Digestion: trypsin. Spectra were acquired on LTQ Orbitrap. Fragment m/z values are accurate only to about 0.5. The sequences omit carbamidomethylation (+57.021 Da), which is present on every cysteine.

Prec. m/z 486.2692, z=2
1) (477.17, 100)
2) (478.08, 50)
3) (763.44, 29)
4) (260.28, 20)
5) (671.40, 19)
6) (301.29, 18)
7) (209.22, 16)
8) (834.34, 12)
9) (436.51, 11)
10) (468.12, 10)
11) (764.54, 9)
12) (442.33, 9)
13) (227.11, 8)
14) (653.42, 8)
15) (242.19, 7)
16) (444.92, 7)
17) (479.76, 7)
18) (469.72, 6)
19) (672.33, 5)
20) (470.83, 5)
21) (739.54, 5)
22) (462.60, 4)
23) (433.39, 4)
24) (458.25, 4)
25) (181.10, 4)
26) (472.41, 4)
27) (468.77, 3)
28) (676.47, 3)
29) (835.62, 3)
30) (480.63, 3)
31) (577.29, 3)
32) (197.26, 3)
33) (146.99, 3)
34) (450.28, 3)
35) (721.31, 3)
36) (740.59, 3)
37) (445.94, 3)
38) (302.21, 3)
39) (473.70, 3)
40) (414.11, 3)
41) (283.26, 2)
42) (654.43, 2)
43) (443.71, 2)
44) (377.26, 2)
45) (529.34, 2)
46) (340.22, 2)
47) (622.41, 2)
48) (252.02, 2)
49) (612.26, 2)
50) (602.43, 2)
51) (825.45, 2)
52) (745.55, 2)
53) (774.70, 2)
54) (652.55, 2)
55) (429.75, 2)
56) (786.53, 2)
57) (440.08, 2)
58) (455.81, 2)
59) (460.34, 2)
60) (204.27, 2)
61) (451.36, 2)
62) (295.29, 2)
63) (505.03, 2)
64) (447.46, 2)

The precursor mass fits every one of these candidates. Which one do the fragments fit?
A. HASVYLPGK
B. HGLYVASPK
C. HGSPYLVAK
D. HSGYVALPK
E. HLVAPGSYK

The answer is A.

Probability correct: 99%
Fragment matches:
181.10 → a2
204.27 → y2
209.22 → b2
283.26 → y3-H2O
301.29 → y3
377.26 → b4-H2O
477.17 → parent-H2O^2
577.29 → y5
653.42 → b6-H2O
654.43 → b6-H2O M+1
671.40 → b6
672.33 → b6 M+1
676.47 → y6
745.55 → y7-H2O
763.44 → y7
764.54 → y7 M+1
825.45 → b8
834.34 → y8